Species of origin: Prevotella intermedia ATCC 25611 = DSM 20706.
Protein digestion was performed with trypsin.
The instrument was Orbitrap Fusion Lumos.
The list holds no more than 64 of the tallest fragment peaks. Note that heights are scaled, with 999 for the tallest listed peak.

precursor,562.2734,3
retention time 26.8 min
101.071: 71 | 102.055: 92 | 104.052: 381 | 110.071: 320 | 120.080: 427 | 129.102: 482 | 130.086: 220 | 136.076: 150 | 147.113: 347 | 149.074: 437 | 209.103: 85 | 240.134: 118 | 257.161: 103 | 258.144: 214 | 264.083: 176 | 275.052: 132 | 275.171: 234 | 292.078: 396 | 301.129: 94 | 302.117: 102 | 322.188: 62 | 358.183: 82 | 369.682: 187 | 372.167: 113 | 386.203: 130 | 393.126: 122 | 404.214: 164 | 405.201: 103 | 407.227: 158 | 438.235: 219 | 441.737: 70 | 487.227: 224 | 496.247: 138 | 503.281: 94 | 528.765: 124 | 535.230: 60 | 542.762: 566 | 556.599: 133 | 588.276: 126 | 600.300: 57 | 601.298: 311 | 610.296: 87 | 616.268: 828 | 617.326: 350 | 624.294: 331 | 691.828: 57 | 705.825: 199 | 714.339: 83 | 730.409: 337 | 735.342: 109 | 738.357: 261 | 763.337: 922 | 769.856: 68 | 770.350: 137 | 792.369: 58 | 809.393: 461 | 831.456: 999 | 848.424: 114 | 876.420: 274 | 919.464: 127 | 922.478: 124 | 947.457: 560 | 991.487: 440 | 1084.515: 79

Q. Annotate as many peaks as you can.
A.
  147.113 y(1) +K
  275.171 y(2) +Q
  438.235 y(3) +Y
  601.298 y(4) +Y
  738.357 y(5) +H
  369.682 y(5)^2
  809.393 y(6) +A
  405.201 y(6)^2
  922.478 y(7) +I
  358.183 b(3) +RSN
  487.227 b(4) +E
  616.268 b(5) +E
  763.337 b(6) +F
  876.420 b(7) +I
  947.457 b(8) +A
  1084.515 b(9) +H
  542.762 b(9)^2
  624.294 b(10)^2 +Y
  705.825 b(11)^2 +Y
  769.856 b(12)^2 +Q
  129.102 y(1)-18
  130.086 y(1)-17
  257.161 y(2)-18
  258.144 y(2)-17
  792.369 y(6)-17
  588.276 a(5)
  735.342 a(6)
  848.424 a(7)
  919.464 a(8)
  556.599 prec-17^3
  209.103 int. AH
  301.129 int. HY
  322.188 int. IAH
  372.167 int. AHY
  535.230 int. AHYY
  101.071 Imm-Q
  102.055 Imm-E
  110.071 Imm-H
  120.080 Imm-F
  136.076 Imm-Y

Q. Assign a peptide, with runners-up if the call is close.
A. RSNEEFIAHYYQK
Conf.: 0.99
Not ruled out: none
Apparently also in the isolation window: MC[+57.0215]TLNVEQK (2+, m/z 561.77): b(2) 292.078, b(3) 393.126, y(3) 404.214, y(4) 503.281, y(5) 617.326, y(6) 730.409, y(7) 831.456, y(8) 991.487